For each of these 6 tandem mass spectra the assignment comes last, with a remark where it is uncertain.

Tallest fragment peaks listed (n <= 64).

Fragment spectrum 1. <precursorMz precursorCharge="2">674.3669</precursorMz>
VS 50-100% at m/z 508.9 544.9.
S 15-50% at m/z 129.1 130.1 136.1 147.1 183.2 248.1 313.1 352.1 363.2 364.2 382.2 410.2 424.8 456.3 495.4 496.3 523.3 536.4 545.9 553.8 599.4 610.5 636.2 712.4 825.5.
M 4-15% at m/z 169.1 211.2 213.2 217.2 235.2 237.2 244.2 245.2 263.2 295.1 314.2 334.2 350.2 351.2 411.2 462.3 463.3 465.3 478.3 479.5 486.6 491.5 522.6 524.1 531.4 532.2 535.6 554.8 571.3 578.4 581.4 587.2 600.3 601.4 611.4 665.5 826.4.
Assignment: [-17.0265]-QSNPLLIHVDTK, probability 0.99
Peaks accounted for: y1 147.1, y2 248.1, y3 363.2, y4 462.3, y5 599.4, y6 712.4, y7 825.5, b3 313.1, b4 410.2, b5 523.3, y1-18 129.1, b3-18 295.1, a4 382.2, p-18(2+) 665.5, b4 isotope 411.2, b5 isotope 524.1, y5 isotope 600.3, y7 isotope 826.4

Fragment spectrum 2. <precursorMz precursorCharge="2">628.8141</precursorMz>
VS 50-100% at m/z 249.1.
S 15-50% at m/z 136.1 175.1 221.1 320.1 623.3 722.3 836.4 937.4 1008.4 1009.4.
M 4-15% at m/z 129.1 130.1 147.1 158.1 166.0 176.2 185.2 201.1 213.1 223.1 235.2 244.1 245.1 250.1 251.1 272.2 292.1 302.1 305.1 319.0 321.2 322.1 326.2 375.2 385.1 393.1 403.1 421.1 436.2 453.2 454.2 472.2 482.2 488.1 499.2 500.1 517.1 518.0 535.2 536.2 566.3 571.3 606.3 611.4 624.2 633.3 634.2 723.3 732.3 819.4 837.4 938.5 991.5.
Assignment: [-17.0265]-QHATNVGIMFR, probability 0.99
Peaks accounted for: y1 175.1, y2 322.1, y3 453.2, y4 566.3, y5 623.3, y6 722.3, y7 836.4, y8 937.4, y9 1008.4, b2 249.1, b3 320.1, b4 421.1, b5 535.2, b6 634.2, y1-17 158.1, y2-17 305.1, y3-17 436.2, y7-17 819.4, y9-17 991.5, b3-18 302.1, b4-18 403.1, b5-18 517.1, a2 221.1, a3 292.1, a4 393.1, y3 isotope 454.2, b5 isotope 536.2, y5 isotope 624.2, y6 isotope 723.3, y7 isotope 837.4, y8 isotope 938.5, y9 isotope 1009.4

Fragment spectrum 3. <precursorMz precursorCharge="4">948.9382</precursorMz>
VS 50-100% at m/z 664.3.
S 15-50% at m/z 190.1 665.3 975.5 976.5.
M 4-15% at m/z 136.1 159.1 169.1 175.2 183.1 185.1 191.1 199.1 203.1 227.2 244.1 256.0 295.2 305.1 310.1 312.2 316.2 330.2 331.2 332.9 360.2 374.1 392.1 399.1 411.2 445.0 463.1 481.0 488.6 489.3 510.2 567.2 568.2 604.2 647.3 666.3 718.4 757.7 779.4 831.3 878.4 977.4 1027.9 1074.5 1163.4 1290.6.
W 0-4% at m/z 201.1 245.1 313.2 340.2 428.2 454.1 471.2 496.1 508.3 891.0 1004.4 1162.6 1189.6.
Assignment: no reliable match

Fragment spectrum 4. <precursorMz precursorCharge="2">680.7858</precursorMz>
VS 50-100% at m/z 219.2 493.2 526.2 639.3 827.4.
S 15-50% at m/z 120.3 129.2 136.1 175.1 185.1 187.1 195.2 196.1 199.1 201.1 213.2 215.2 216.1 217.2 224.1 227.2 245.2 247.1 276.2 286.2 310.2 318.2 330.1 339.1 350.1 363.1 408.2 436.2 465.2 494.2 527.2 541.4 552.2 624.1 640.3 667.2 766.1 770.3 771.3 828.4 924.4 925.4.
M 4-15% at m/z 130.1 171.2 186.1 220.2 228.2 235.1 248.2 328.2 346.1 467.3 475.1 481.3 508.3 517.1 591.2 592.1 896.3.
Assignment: [-17.0265]-QTGS[+79.9663]PGMIYSTR, probability 0.95
Peaks accounted for: y1 175.1, y2 276.2, y3 363.1, y4 526.2, y5 639.3, y6 770.3, y7 827.4, y8 924.4, b2 213.2, b6 591.2, y3-17 346.1, b4-98 339.1, b5-98 436.2, b5-17 517.1, b6-98 493.2, b7-98 624.1, a2 185.1, Imm-Y 136.1, b6-98 isotope 494.2, y4 isotope 527.2, y5 isotope 640.3, y6 isotope 771.3, y7 isotope 828.4

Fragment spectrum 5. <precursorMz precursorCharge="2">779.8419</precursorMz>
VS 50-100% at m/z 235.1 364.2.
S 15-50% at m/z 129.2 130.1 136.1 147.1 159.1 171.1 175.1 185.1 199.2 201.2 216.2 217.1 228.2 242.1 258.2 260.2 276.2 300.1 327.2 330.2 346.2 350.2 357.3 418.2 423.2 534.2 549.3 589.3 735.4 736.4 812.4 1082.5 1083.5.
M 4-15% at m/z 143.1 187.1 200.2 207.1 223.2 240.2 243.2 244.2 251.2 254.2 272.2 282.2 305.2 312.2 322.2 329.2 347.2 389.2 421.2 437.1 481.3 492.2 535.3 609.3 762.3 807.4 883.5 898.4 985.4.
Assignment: M[+15.9949]SELPSYGEMAAEK, probability 0.99
Peaks accounted for: y1 147.1, y2 276.2, y3 347.2, y4 418.2, y5 549.3, y7 735.4, y8 898.4, y9 985.4, y10 1082.5, b2 235.1, b3 364.2, y1-18 129.2, y2-18 258.2, y3-18 329.2, y3-17 330.2, b3-18 346.2, a2 207.1, Imm-Y 136.1, y10 isotope 1083.5

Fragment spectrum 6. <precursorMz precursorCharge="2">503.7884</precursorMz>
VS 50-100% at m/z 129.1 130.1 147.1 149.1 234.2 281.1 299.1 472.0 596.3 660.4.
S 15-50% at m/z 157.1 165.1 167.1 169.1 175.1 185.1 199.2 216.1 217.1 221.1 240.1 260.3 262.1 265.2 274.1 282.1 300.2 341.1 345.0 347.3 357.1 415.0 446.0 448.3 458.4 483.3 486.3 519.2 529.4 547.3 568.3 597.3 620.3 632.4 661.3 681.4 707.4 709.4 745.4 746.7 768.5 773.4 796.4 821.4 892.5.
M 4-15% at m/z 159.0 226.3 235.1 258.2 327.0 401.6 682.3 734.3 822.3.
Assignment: RAM[+15.9949]ATLLSK, probability 0.98
Peaks accounted for: y1 147.1, y2 234.2, y3 347.3, y5(2+) 281.1, y6 632.4, b5 547.3, b6 660.4, b7 773.4, b3-18 357.1, b5-18 529.4, a7 745.4, a1 or y1-18 129.1, b6 isotope 661.3

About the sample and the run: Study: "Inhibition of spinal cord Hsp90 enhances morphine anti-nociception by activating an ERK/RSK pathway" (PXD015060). The sample was sourced from Mus musculus. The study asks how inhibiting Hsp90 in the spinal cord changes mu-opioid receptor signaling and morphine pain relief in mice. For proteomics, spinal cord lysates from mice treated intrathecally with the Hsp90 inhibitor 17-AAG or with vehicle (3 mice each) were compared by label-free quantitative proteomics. The peptides were measured on Orbitrap Fusion Lumos. Low-resolution MS/MS; allow 0.5 m/z on fragment masses.